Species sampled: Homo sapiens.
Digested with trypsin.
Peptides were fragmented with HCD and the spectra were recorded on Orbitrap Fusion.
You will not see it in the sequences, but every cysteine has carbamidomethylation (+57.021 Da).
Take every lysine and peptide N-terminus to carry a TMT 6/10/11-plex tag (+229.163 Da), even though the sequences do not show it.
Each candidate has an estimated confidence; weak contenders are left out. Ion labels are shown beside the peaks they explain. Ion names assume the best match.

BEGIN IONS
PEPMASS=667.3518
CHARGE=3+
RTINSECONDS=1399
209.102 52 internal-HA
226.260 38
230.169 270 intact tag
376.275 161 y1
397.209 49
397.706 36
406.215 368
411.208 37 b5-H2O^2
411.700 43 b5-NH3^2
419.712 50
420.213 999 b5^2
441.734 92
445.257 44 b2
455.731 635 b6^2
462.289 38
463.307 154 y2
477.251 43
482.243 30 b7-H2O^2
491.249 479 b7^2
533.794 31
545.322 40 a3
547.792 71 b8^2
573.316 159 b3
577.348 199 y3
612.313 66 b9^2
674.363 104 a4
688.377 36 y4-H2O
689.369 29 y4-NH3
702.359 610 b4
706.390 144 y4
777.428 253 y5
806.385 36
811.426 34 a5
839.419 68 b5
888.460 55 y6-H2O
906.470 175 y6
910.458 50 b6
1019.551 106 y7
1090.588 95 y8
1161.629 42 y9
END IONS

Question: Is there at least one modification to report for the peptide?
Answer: Nope.

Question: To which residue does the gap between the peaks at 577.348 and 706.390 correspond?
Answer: Here the gap is 129.042, a match for glutamate (E) with its residue mass of 129.043.

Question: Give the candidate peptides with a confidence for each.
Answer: TNQEHAALEAENSK (prob. 99%)